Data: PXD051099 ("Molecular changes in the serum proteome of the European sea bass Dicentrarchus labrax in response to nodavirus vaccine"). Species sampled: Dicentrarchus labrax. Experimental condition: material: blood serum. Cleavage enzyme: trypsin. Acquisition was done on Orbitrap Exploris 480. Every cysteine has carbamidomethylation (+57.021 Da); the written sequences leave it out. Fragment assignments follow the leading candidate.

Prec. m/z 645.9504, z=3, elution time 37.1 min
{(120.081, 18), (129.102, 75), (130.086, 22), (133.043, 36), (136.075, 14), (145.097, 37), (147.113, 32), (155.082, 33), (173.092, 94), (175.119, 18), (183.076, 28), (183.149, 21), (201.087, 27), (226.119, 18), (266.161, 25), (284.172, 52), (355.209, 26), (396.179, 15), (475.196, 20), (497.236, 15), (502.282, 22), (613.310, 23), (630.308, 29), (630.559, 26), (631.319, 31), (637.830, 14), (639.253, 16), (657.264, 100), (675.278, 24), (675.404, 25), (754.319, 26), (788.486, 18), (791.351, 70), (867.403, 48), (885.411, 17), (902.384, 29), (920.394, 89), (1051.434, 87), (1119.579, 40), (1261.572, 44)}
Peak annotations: 120.081 [imm(F)] | 129.102 [y1-H2O+] | 130.086 [y1-NH3+] | 133.043 [imm(C(cam))] | 147.113 [y1+] | 173.092 [a2+] | 183.076 [b2-H2O+] | 201.087 [b2+] | 266.161 [y2-H2O+] | 284.172 [y2+] | 355.209 [y3+] | 396.179 [y6++] | 475.196 [int. ADKC] | 497.236 [b5-H2O+] | 502.282 [y4+] | 613.310 [y5-H2O+] | 631.319 [y5+] | 657.264 [b6-H2O+] | 675.278 [b6+] | 754.319 [b7-H2O+] | 791.351 [y6+] | 867.403 [b8-H2O+] | 885.411 [b8+] | 902.384 [y7-H2O+] | 920.394 [y7+] | 1051.434 [y8+] | 1261.572 [y10+]
Assignment: EAADKCPLMECEFAHK, almost certain, 99%
Modifications: only the fixed ones
Formula: C81H126N22O27S3
Calculated monoisotopic mass: 1934.8325 Da
Error: -1.6 ppm
Cleavages seen: 10 of 15
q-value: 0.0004
Neutral mass: 1934.829 Da
Cleavage: one end was not made by the enzyme
Order not shown by the fragments: E1-A2, A3-C6, P7-L8